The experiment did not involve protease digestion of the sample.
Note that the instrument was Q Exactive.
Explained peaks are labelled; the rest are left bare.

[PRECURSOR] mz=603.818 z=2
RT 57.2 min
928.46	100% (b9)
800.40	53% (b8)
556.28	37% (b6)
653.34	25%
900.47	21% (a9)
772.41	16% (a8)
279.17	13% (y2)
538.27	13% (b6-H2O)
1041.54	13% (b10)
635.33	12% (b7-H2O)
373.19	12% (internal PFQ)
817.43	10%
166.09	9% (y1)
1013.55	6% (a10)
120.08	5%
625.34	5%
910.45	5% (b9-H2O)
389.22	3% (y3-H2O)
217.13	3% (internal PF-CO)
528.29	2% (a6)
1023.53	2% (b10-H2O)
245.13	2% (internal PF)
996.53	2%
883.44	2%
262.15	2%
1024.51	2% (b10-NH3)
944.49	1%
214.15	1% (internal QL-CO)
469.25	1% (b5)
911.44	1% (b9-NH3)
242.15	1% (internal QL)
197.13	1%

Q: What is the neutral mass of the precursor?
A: First m/z − 1.00728, then × 2: 1205.621 Da.

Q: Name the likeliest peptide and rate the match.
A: RPASGSPFQLF (prob. 99%)